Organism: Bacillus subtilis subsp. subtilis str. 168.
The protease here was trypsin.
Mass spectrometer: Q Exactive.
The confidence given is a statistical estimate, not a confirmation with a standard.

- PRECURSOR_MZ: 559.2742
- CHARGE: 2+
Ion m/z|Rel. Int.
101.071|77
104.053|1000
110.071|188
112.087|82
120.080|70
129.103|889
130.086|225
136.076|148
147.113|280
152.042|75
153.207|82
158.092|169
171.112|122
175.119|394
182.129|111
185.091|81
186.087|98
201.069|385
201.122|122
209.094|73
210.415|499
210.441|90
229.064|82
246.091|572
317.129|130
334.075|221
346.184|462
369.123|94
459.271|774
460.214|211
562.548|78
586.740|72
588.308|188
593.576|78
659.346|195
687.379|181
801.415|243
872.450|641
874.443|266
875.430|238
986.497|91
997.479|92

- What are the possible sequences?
  #1 MNANEVIGNR, confident, 98%

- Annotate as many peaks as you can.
  - 104.05: M immonium
- 112.09: R-NH3 immonium
- 158.09: y1-NH3
- 171.11: internal IG
- 175.12: y1
- 186.09: internal NA
- 229.06: b2-NH3
- 246.09: b2
- 317.13: b3
- 346.18: y3
- 459.27: y4
- 687.38: y6
- 801.42: y7
- 872.45: y8
- 986.50: y9

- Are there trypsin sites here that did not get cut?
  No missed sites.

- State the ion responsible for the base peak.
  The annotation at m/z 104.053 is M immonium, which stands for the immonium ion of methionine.

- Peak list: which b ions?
  b2 and b3.